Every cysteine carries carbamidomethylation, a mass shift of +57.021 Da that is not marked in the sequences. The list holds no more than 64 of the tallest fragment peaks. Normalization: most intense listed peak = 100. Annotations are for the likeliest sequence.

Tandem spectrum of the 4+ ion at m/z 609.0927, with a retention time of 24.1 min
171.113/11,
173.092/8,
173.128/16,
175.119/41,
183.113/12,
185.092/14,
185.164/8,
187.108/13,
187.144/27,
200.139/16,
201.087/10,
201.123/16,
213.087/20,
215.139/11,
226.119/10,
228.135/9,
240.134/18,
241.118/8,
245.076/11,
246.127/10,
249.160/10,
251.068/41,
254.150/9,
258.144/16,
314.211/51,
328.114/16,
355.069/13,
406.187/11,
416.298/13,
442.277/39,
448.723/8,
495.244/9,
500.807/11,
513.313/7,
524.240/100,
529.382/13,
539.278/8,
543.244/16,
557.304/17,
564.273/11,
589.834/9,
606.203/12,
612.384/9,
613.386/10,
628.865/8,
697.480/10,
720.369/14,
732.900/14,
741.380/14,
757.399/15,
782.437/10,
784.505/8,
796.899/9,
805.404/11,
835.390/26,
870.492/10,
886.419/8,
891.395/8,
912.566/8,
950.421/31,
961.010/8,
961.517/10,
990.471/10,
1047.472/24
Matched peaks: 175.119 -> y1, 240.134 -> internal VAS-H2O, 201.123 -> b2, 258.144 -> internal VAS, 173.128 -> a2, 200.139 -> y3-NH3^2+, 732.900 -> y13^2+, 416.298 -> y3, 529.382 -> y4, 183.113 -> b2-H2O, 870.492 -> b8, 961.517 -> y17^2+ isotope, 782.437 -> y14^2+, 254.150 -> b3-H2O, 589.834 -> y10^2+, 912.566 -> y8, 784.505 -> y7, 961.010 -> y17^2+
ID: VTALKDELVASQHEQSPAIIKR 0.99
Molecular formula: C106H181N31O34 | Precursor error: +1.2 ppm | Neutral mass: 2432.342 Da | Order not fixed by the main ion series: V1-T2, A3-K5, D6-L8, A10-Q12, H13-E14, S16-A18, I20-K21

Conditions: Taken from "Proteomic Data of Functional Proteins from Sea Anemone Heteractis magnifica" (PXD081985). Tissue lysed in urea buffer with protease inhibitors, 10 kDa ultrafiltration, TCEP reduction, iodoacetamide alkylation, acetone precipitation, trypsin digestion, C18 desalting; Easy-nanoLC 1200 with Q Exactive Plus, positive mode, HCD data-dependent acquisition. Sample conditions: organism: Heteractis magnifica; material: tentacle tissue. Peptides were produced with trypsin as the protease. Note that fragmentation was by HCD.